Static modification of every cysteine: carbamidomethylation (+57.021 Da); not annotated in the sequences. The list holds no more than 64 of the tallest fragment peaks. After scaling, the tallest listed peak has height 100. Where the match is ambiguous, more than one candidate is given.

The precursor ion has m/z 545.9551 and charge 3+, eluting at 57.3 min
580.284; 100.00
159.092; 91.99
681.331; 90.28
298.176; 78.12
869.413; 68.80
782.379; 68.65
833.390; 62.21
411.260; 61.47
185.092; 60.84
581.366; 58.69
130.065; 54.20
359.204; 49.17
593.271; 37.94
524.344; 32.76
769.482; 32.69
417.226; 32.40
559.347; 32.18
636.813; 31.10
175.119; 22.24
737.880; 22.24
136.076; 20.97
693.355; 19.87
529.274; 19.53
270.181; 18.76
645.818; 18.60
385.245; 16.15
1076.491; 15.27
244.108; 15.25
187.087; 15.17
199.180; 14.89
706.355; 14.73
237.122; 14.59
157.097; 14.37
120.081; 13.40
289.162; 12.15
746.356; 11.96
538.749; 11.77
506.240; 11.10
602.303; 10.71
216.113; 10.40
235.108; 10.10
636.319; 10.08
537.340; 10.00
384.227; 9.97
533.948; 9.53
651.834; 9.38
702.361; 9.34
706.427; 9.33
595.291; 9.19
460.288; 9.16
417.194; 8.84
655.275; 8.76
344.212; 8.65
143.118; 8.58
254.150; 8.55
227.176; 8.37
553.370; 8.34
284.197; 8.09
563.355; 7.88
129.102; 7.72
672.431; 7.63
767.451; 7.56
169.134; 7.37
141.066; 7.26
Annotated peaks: 175.119 y(1) | 289.162 y(2) | 580.284 y(4) | 681.331 y(5) | 782.379 y(6) | 869.413 y(7) | 185.092 b(2) | 298.176 b(3) | 411.260 b(4) | 524.344 b(5) | 581.366 b(6) | 767.451 b(7) | 563.355 b(6)-H2O | 157.097 a(2) | 270.181 a(3) | 553.370 a(6) | 199.180 int(IL-CO) | 216.113 int(GW-CO) | 227.176 int(IL) | 244.108 int(GW) | 284.197 int(GIL) | 136.076 Y immonium | 159.092 W immonium
Best hit: [Delta:H(2)C(2)]-TGILLGWSTTYQNR
Reliability: 85%
Close rivals: none
Modified residues: an acetaldehyde adduct on the N-terminus
Theoretical neutral mass: 1634.8417 Da
Matched intensity: 55%
Cleavages seen: 11 of 13
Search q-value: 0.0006
Protein: Condensin complex subunit capg-1 (capg-1, G5EFJ4)
Taxon: Caenorhabditis elegans
Residues whose order the peaks leave open: T1-G2, Y11-Q12

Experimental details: This one is from Caenorhabditis elegans. Recorded for this sample: treatment: BS3 cross-linking; dose: 0.5 mM BS3; extract: in-gel trypsin digest of cross-linked bands. Proteolytic enzyme: trypsin. Data acquired on Orbitrap Ascend.